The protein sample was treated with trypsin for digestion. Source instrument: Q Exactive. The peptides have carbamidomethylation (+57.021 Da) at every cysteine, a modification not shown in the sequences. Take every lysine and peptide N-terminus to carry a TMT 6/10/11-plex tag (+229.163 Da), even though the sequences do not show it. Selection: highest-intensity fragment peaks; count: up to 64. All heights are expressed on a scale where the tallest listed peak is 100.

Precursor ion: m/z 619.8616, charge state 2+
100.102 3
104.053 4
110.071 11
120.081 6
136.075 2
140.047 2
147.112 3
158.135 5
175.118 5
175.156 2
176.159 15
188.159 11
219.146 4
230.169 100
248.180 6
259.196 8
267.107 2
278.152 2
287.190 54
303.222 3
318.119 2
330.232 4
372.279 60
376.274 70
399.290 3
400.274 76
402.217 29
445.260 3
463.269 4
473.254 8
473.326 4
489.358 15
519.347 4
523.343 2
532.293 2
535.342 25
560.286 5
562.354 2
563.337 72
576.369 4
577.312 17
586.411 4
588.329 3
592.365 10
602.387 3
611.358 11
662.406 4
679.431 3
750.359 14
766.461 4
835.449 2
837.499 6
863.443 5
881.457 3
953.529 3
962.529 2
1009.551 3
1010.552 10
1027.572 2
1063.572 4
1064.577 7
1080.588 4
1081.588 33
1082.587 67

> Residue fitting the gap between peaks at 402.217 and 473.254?
The gap comes to 71.037. The residue that fits is alanine (A), residue mass 71.037.

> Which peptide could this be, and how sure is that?
- GDASW[Trp->Kynurenin]LK - 90%

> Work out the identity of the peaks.
- y1, 376.274
- y2, 489.358
- y3, 679.431
- y4, 766.461
- y5, 837.499
- b1, 287.190
- b2, 402.217
- b3, 473.254
- b4, 560.286
- b5, 750.359
- b6, 863.443
- y3-NH3, 662.406
- a1, 259.196
- a3, 445.260
- a4, 532.293
- a6, 835.449
- cleaved tag, 230.169

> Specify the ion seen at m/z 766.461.
The peak at m/z 766.461 comes from y4, that is, the last 4 residues (SWLK), charge 1+.

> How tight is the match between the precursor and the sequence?
The calculated m/z is 619.8609, so the error is +1.1 ppm.